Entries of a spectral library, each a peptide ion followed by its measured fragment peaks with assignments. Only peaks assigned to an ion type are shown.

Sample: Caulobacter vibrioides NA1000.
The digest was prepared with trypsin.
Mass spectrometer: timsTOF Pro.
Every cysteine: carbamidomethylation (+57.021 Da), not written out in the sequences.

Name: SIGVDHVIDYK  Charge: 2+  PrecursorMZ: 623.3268
310.175 24 y(2)
409.184 1 internal GVDH
425.205 7 y(3)
538.288 6 y(4)
579.808 2 y(10)++
591.287 1 b(6)-H2O
609.302 5 b(6)
614.321 1 prec-H2O++
637.356 4 y(5)
680.369 3 a(7)
708.367 11 b(7)
756.415 2 y(6)-H2O
774.416 7 y(6)
889.439 9 y(7)
936.478 21 b(9)
988.526 1 y(8)
1027.508 1 y(9)-H2O
1045.534 46 y(9)
1099.554 2 b(10)
1245.647 100 prec
Conf.: 99%

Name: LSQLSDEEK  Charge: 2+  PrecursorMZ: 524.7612
258.146 9 y(2)-H2O
304.133 7 y(5)++
387.185 5 y(3)-H2O
415.704 19 y(7)-H2O++
461.155 10 internal SDEE
520.225 10 y(4)
607.254 96 y(5)
720.342 100 y(6)
831.375 14 y(7)-NH3
848.399 49 y(7)
935.424 75 y(8)
Conf.: 99%